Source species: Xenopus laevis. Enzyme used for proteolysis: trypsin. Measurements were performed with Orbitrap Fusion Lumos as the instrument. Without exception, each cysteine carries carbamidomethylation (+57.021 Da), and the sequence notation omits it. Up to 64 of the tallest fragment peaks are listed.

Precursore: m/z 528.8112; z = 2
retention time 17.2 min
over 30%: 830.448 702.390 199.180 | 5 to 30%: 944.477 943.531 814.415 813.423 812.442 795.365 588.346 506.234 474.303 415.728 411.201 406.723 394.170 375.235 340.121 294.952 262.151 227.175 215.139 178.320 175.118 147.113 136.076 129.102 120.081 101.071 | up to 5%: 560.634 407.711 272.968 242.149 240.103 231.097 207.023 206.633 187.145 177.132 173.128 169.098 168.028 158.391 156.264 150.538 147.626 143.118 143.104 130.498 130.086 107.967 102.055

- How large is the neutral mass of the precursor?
  1055.608 Da = 2 × (m/z − 1.00728).

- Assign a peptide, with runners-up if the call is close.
  LIQNNVLSR
Certainty: 99%

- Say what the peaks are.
  - 101.071: Q immonium
- 175.118: y1
- 199.180: a2
- 227.175: b2
- 242.149: IQ internal
- 262.151: y2
- 375.235: y3
- 406.723: y7-18(2+)
- 415.728: y7(2+)
- 474.303: y4
- 588.346: y5
- 702.390: y6
- 812.442: y7-18
- 813.423: y7-17
- 830.448: y7
- 943.531: y8

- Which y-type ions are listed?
  y1, y2, y3, y4, y5, y6, y7 and y8.

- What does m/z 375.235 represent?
  At m/z 375.235 the ion is y3, which denotes the last 3 residues (LSR), charge 1+.